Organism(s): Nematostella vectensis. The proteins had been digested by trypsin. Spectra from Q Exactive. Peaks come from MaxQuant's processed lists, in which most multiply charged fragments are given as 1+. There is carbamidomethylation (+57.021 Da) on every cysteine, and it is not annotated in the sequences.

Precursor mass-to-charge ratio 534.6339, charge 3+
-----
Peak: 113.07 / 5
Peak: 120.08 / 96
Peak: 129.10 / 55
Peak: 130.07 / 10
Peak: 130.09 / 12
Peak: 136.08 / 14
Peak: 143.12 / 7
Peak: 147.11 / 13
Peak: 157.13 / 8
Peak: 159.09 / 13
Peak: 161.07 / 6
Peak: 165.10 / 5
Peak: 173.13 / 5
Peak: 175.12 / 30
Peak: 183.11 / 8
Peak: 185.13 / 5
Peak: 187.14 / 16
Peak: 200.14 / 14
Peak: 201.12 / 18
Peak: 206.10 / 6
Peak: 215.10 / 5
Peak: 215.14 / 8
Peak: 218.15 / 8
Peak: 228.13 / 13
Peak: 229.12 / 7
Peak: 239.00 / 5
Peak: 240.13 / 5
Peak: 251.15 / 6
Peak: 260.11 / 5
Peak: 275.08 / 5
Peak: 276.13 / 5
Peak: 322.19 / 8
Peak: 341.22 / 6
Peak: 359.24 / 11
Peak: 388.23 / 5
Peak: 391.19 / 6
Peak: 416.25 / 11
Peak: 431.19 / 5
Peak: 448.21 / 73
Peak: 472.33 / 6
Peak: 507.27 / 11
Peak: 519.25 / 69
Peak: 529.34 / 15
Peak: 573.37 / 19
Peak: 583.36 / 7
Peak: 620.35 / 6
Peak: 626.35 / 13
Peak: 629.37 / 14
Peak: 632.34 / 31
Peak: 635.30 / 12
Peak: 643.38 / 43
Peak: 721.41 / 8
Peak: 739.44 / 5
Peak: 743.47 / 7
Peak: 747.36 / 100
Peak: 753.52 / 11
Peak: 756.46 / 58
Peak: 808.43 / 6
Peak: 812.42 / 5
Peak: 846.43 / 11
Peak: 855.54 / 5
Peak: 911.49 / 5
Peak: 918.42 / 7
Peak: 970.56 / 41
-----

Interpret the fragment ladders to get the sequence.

Precursor record: m/z 534.6339 | charge 3+ | neutral mass 1600.880 Da.

The y ions, taken from the C-terminus, build up from water plus a proton (19.018):
y1 175.12: +156.10 = R
y3 391.19: +216.07 = a mass that would fit D + T, or E + S
y4 448.21: +57.02 = G
y5 519.25: +71.04 = A
y6 632.34: +113.09 = L/I
y7 747.36: +115.02 = D
y8 846.43: +99.07 = V
Remaining mass between the last y ion and MH+: 755.46 = an unresolved gap

b series read N-terminus first; origin at a proton (1.007):
b ion 416.25: +415.24 = an unresolved gap
b ion 529.34: +113.09 = L/I
b ion 643.38: +114.04 = N
b ion 756.46: +113.08 = L/I
b ion 855.54: +99.08 = V
b ion 970.56: +115.02 = D

From these steps alone: <415.24>LNLVDLAG<216.07>R. I and L are not distinguished.

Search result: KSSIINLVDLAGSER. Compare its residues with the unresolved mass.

415.24: KSSI, 415.243 by calculation
216.07: SE, 216.075 by calculation
Calculated mass 1600.878 Da; observed 1600.880 Da.

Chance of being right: 99%
Assignments: 157.13 internal LA-CO | 173.13 internal SI-CO | 175.12 y1 | 183.11 internal SI-H2O | 185.13 internal LA | 200.14 internal IN-CO | 201.12 internal SI | 215.10 internal VD | 228.13 internal IN | 229.12 internal DL | 322.19 b6 2+ | 341.22 internal IIN | 391.19 y3 | 416.25 b4 | 431.19 y4-NH3 | 448.21 y4 | 519.25 y5 | 529.34 b5 | 626.35 b6-NH3 | 632.34 y6 | 643.38 b6 | 739.44 b7-NH3 | 747.36 y7 | 756.46 b7 | 846.43 y8 | 855.54 b8 | 970.56 b9